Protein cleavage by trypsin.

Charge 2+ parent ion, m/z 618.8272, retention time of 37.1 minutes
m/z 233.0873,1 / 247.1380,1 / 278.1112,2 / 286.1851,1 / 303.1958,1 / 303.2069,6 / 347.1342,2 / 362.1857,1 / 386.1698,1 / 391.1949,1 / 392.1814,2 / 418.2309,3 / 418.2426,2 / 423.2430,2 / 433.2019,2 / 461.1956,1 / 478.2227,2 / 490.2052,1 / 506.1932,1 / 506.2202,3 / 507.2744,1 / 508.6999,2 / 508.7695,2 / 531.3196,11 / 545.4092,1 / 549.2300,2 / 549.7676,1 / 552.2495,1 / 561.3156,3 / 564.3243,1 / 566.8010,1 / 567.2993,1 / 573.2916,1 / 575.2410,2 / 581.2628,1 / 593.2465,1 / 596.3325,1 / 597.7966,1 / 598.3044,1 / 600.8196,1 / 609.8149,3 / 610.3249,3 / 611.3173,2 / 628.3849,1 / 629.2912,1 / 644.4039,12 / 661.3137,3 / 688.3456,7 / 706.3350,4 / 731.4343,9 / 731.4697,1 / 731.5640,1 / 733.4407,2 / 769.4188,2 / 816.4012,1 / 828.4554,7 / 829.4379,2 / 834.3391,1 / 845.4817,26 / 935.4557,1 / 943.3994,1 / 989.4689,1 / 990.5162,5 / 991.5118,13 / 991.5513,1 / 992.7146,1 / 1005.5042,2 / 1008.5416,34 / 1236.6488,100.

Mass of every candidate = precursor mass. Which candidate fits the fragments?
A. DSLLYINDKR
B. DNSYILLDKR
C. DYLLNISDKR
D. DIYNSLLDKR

Selected: D, DIYNSLLDKR. Count of matched b and y ions: 2 for A, 6 for B, 5 for C and 12 for D.

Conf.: very high
Peak annotations: 418.24 y3 +DKR | 531.32 y4 +L | 644.40 y5 +L | 731.43 y6 +S | 845.48 y7 +N | 423.24 y7 2+ | 1008.54 y8 +Y | 561.32 y9 2+ +I | 392.18 b3 +DIY | 506.22 b4 +N | 593.25 b5 +S | 706.34 b6 +L | 286.19 y2-NH3 | 828.46 y7-NH3 | 991.51 y8-NH3 | 575.24 b5-H2O | 478.22 a4 | 1236.65 prec | 278.11 int. YN | 391.19 int. IYN